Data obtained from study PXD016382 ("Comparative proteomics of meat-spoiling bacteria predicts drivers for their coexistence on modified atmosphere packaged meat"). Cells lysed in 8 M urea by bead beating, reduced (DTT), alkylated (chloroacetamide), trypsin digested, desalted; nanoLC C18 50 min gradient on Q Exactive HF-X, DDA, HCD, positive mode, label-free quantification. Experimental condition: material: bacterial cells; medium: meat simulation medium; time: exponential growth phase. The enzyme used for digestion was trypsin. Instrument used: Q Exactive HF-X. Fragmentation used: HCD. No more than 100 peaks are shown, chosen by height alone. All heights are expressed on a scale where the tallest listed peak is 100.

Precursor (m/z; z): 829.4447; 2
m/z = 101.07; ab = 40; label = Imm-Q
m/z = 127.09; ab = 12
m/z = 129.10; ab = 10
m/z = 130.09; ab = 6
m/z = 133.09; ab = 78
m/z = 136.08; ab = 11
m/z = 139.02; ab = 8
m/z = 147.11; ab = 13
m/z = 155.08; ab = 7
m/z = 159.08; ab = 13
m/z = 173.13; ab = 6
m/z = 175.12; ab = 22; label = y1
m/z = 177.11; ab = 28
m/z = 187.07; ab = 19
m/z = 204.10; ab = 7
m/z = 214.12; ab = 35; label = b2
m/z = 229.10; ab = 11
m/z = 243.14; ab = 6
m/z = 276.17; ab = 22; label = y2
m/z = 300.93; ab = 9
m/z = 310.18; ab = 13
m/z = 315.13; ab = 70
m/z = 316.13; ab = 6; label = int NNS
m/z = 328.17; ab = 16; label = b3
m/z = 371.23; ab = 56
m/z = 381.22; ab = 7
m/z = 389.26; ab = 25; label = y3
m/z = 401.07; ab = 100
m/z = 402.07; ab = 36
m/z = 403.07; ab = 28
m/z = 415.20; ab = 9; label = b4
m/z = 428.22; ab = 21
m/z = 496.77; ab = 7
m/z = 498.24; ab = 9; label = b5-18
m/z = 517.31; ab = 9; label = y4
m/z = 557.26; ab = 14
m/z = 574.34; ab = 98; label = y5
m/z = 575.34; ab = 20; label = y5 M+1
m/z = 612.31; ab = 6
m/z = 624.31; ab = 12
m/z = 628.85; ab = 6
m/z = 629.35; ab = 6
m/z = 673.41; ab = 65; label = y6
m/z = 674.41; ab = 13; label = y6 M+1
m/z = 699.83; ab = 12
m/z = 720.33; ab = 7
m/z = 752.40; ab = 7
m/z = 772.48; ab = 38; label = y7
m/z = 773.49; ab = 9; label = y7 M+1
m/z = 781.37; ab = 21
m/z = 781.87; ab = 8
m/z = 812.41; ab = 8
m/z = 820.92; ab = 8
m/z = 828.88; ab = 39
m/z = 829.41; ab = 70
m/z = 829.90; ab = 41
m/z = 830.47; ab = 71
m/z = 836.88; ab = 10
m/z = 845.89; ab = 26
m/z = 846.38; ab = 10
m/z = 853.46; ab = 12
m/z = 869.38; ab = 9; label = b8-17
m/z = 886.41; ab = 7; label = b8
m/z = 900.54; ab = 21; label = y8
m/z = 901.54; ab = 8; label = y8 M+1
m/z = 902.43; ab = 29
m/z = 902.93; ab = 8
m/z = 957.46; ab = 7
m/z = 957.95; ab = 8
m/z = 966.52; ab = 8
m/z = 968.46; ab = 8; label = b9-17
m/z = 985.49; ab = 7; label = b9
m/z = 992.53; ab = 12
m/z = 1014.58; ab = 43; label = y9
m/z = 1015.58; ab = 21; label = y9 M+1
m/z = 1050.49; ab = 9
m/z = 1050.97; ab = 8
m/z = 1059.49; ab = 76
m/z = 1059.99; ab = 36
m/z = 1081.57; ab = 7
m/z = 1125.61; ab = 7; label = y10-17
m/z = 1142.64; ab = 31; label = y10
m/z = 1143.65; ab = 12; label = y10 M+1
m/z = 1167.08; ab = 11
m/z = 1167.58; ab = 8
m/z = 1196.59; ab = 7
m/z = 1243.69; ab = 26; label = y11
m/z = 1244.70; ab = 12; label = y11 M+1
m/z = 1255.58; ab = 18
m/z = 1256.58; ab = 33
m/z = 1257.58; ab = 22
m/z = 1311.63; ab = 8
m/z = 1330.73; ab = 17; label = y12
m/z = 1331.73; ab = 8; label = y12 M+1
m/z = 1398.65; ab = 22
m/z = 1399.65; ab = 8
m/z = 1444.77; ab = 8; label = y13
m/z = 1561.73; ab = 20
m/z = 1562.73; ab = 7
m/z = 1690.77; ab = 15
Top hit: VNNSTQNQVVGQLTR
Probability correct: 0.99
Next best: none found
Modified residues: none
Calculated monoisotopic mass: 1656.8543 Da
Precursor mass error: +12.4 ppm
Bonds covered: 13 of 14
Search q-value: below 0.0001
Protein: Chromosome partition protein Smc (smc, A0AB35FXT8)
Protein positions: 917-931
Protein's organism: Leuconostoc gelidum
Precursor neutral mass: 1656.875 Da